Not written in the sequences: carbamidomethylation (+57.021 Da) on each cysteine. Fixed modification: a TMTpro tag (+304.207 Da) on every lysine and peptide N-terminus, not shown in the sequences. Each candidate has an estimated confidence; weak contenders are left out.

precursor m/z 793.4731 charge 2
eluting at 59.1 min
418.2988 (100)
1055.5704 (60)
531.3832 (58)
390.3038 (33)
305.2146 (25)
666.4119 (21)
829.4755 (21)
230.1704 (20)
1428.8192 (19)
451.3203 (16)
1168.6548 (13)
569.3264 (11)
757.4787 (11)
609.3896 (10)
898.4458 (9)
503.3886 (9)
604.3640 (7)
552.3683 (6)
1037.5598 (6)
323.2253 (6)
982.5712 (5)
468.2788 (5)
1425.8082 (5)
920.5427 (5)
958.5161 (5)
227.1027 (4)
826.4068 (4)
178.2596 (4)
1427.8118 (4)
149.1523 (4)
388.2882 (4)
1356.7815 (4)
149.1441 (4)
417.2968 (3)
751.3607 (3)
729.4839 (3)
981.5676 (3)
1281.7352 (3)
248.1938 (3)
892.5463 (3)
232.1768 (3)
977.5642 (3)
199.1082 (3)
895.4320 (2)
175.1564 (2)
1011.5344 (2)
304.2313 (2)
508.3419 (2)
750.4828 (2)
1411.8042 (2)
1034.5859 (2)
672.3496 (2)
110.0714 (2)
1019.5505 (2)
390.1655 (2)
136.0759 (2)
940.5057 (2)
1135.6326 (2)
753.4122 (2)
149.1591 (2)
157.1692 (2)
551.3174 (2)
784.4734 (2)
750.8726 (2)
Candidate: LLPEYGGTK
Probability: 0.99
Mods: only the fixed ones
Formula: C61[13C]14H122N12[15N]4O20
Theoretical neutral mass: 1584.9372 Da
Bond coverage: 8 of 8
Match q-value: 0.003
Measured neutral mass: 1584.932 Da
Peaks accounted for:
136.08,imm(Y)
199.11,int. PE-28
227.10,int. PE
305.21,whole tag
390.17,int. PEY
390.30,a(1)
418.30,b(1)
451.32,y(1)
503.39,a(2)
531.38,b(2)
552.37,y(2)
609.39,y(3)
666.41,y(4)
729.48,a(4)
757.48,b(4)
784.47,prec-18^2
829.48,y(5)
892.55,a(5)
920.54,b(5)
940.51,y(6)-18
958.52,y(6)
977.56,b(6)
1034.59,b(7)
1037.56,y(7)-18
1055.57,y(7)
1135.63,b(8)
1168.65,y(8)

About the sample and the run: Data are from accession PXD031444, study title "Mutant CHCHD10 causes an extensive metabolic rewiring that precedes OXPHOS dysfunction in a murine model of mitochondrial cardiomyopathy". The biological source of the sample is Mus musculus. Protease: trypsin. Tandem mass spectra were obtained on Orbitrap Fusion Lumos by means of HCD fragmentation.